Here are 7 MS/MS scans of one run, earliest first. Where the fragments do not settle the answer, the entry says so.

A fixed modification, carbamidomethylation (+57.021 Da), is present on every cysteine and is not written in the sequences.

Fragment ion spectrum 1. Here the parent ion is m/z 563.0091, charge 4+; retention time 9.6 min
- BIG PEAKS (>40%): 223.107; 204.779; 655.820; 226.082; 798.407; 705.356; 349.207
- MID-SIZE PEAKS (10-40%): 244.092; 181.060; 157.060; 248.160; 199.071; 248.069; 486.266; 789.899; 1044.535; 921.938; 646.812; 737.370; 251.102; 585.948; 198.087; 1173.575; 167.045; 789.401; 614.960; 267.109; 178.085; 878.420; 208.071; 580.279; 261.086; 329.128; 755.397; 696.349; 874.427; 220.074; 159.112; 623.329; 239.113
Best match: (+42.01)-NSYSCSVVHEGLHNHHTTK
Match probability: 85%
Not ruled out: n/a
Explained peaks: b1 (157.060); SC-CO internal (220.074); SY-CO internal (223.107); b2-H2O (226.082); HT internal (239.113); b2 (244.092); SC internal (248.069); y2 (248.160); SY internal (251.102); HE internal (267.109); y3 (349.207); y4 (486.266); y15³⁺ (585.948); y16³⁺ (614.960); y5 (623.329); y11-H2O²⁺ (646.812); y11²⁺ (655.820); y12-H2O²⁺ (696.349); y12²⁺ (705.356); y6 (737.370); y14-H2O²⁺ (789.401); y14-NH3²⁺ (789.899); y14²⁺ (798.407); y7 (874.427); y15²⁺ (878.420); y16²⁺ (921.938); y9 (1044.535); y10 (1173.575)

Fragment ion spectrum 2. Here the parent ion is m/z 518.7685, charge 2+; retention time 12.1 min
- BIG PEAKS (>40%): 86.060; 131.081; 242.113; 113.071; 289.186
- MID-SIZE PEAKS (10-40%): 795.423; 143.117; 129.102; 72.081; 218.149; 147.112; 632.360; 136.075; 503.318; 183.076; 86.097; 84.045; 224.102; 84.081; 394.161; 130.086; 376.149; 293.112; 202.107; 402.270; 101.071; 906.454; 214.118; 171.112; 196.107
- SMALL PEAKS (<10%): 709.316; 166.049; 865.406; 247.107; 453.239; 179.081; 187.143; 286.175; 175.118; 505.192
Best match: (+42.01)-AQYETIAAK
Match probability: 85%
Not ruled out: n/a
Explained peaks: E-H2O immonium (84.045); K-NH3 immonium (84.081); a1 (86.060); L/I immonium (86.097); Q immonium (101.071); y1-H2O (129.102); y1-NH3 (130.086); Y immonium (136.075); y1 (147.112); a2 (214.118); y2 (218.149); b2-H2O (224.102); b2 (242.113); TIA internal (286.175); y3 (289.186); YE internal (293.112); YET-H2O internal (376.149); YET internal (394.161); y4 (402.270); y8-H2O²⁺ (453.239); y5 (503.318); y6 (632.360); y7 (795.423); y8-NH3 (906.454)

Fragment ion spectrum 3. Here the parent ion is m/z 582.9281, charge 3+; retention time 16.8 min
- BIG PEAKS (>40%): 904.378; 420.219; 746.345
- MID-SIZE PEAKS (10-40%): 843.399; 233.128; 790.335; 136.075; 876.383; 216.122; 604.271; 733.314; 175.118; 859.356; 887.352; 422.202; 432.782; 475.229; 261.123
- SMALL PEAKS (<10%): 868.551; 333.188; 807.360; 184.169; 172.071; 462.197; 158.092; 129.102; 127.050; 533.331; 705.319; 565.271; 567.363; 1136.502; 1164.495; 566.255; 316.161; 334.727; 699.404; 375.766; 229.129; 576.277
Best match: (+42.01)-RFEEEGNPYYSSAR
Match probability: 80%
Not ruled out: n/a
Explained peaks: Y immonium (136.075); y1-NH3 (158.092); GN internal (172.071); y1 (175.118); y2-NH3 (229.129); PY-CO internal (233.128); PY internal (261.123); y3-NH3 (316.161); y3 (333.188); y4 (420.219); y7²⁺ (422.202); b3 (475.229); y5-H2O (565.271); y5-NH3 (566.255); a4 (576.277); b4 (604.271); a5 (705.319); b5 (733.314); y6 (746.345); b6 (790.335); y7 (843.399); a7 (876.383); b7-NH3 (887.352); b7 (904.378); a9 (1136.502); b9 (1164.495)

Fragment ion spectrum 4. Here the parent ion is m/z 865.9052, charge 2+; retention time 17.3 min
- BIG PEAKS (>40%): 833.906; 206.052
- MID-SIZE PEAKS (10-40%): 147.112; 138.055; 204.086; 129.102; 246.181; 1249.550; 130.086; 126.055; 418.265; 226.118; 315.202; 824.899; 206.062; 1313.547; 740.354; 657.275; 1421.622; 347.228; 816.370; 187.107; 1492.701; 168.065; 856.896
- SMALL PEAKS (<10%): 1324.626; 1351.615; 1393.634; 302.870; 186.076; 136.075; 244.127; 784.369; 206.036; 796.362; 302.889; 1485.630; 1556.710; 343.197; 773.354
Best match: VSGVECM(+15.99)IVANDATVK with a sodium ion in place of a proton (+21.982 Da); the site is not settled
Match probability: 90%
Not ruled out: n/a
Explained peaks: y1-H2O (129.102); y1-NH3 (130.086); y1 (147.112); b2 (187.107); b3-H2O (226.118); b3 (244.127); y2 (246.181); a4 (315.202); b4 (343.197); y3 (347.228); y4 (418.265); y7 (740.354); y15-CH4SO²⁺ (784.369); y15²⁺ (816.370); parent-CH4SO²⁺ (833.906); parent-H2O²⁺ (856.896); b12-CH4SO (1249.550); b12 (1313.547); b14-CH4SO (1421.622); b14 (1485.630)

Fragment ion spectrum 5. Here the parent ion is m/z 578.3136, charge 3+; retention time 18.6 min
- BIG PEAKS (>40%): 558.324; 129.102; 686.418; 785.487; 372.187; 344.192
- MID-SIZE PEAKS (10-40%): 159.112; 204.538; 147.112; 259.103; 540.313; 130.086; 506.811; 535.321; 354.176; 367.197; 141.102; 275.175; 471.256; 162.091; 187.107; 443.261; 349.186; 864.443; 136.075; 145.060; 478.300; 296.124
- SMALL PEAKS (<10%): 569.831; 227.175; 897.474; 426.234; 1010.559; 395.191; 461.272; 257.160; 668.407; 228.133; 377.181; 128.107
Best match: (+26.02)-IYHTSIKPLEQSYK
Match probability: 30%
Not ruled out: n/a
Explained peaks: y1-H2O (129.102); y1-NH3 (130.086); Y immonium (136.075); y1 (147.112); a2 (275.175); b7-H2O²⁺ (426.234); b9²⁺ (540.313); y7 (864.443)

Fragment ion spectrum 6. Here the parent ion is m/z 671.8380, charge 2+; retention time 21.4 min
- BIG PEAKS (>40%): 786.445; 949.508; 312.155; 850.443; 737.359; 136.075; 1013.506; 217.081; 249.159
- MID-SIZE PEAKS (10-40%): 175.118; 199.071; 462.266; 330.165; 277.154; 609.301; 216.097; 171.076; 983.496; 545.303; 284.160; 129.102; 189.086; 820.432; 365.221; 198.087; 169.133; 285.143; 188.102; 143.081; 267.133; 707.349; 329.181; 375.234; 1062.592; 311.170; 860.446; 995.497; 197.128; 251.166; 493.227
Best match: N(+0.98)TLYLQM(+15.99)SSLR
Match probability: 98%
Not ruled out: n/a
Explained peaks: Y immonium (136.075); y1 (175.118); a2 (189.086); b2-H2O (199.071); b2 (217.081); LY-CO internal (249.159); LY internal (277.154); b3-H2O (312.155); b3 (330.165); y3 (375.234); y4 (462.266); b4 (493.227); y5-CH4SO (545.303); y5 (609.301); y6 (737.359); y7-CH4SO (786.445); y7 (850.443); y8-CH4SO (949.508); y8-H2O (995.497); y8 (1013.506); y9-CH4SO (1062.592)

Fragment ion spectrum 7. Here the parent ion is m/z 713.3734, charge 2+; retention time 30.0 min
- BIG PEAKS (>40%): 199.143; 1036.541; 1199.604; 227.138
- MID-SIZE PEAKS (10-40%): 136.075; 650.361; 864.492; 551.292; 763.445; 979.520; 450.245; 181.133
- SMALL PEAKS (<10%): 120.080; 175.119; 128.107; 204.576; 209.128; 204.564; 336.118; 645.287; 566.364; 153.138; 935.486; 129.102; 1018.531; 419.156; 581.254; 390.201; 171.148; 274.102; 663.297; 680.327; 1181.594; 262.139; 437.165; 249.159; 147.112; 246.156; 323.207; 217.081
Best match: (+42.01)-ALYGDTLVTGFAR
Match probability: 75%
Not ruled out: n/a
Explained peaks: F immonium (120.080); Y immonium (136.075); y1 (175.119); a2 (199.143); b2-H2O (209.128); DT internal (217.081); b2 (227.138); y2 (246.156); GDT internal (274.102); YGD internal (336.118); b3 (390.201); YGDT internal (437.165); y4 (450.245); y5 (551.292); b6-H2O (645.287); y6 (650.361); b6 (663.297); y7 (763.445); y8 (864.492); y9 (979.520); y10-H2O (1018.531); y10 (1036.541); y11-H2O (1181.594); y11 (1199.604)

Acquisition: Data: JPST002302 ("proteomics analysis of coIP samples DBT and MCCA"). Sample organism: Mus musculus. Experimental condition: treatment: anti-MCCA antibody pull-down. Proteins were proteolysed with trypsin. How were the spectra acquired? On Q Exactive, using HCD.